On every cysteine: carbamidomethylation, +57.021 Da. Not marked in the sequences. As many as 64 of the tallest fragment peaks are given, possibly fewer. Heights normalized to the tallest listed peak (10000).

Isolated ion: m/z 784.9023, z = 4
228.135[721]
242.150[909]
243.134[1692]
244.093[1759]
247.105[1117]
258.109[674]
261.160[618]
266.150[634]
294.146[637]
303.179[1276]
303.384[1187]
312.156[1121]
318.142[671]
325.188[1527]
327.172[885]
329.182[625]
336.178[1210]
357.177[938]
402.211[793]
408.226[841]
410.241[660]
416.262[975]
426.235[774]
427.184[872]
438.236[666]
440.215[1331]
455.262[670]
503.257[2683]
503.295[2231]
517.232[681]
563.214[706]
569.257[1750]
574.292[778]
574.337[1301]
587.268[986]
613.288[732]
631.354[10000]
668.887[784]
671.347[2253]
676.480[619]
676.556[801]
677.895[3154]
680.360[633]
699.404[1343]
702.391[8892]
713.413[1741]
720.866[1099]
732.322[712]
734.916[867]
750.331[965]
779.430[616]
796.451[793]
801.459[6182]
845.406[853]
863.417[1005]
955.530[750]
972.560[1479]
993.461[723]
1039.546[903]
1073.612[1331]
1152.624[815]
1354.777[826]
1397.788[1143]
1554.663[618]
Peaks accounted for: 228.135 int NL; 242.150 int LQ; 258.109 int QE; 303.179 y3; 312.156 b3-H2O; 325.188 int PNL; 329.182 int SLQ; 416.262 y4; 426.235 int PNLT; 440.215 b4-H2O; 503.295 y5; 569.257 b5-H2O; 574.337 y6; 587.268 b5; 631.354 y7; 668.887 y14-H2O++; 677.895 y14++; 702.391 y8; 713.413 y15++; 732.322 b6-H2O; 750.331 b6; 801.459 y9; 845.406 b7-H2O; 863.417 b7; 1354.777 y14
Best match: ESLQEYLE(me)TSM(ox)NE(me)IAPNLTKVAGASLGAR
Match confidence: speculative
Next best: none found
Measured neutral mass: 3135.580 Da

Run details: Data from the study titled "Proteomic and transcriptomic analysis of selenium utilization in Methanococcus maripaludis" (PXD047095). Biological source: Methanococcus maripaludis. The sample: strain: JJ (DSM 2067); genome: CP026606; material: cells; medium: McSe medium. Digestion: trypsin. Mass spectrometer Q Exactive, fragmentation HCD.